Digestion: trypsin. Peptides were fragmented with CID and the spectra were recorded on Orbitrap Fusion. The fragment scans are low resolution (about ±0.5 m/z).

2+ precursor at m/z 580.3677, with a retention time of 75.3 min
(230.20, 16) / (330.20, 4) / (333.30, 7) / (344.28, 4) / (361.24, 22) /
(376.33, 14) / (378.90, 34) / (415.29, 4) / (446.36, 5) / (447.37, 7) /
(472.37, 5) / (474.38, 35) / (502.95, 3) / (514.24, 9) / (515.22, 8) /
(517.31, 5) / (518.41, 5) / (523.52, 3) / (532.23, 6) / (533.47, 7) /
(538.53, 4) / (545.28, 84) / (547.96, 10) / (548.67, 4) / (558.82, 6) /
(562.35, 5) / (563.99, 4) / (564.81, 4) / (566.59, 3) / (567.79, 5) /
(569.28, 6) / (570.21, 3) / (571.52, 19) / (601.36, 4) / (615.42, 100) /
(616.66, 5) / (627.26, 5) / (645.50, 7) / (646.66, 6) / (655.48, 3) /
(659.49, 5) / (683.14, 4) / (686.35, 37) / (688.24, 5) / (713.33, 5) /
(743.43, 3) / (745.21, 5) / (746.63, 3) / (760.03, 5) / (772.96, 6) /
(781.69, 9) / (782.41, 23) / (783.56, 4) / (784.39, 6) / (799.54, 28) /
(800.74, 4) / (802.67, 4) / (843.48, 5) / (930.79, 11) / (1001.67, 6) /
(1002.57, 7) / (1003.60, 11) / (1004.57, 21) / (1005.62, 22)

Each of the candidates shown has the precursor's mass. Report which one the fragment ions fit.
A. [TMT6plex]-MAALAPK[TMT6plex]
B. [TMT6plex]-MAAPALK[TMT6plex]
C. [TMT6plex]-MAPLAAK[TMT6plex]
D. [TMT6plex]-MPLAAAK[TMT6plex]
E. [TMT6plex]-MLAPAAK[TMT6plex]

E. For the b and y ions, the match counts are 6 for A, 5 for B, 7 for C, 8 for D and 11 for E.

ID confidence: near certain
Annotation: 333.30 is a1, 361.24 is b1, 376.33 is y1, 446.36 is a2, 447.37 is y2, 474.38 is b2, 517.31 is a3, 518.41 is y3, 545.28 is b3, 571.52 is prec-H2O++, 615.42 is y4, 686.35 is y5, 784.39 is b6, 799.54 is y6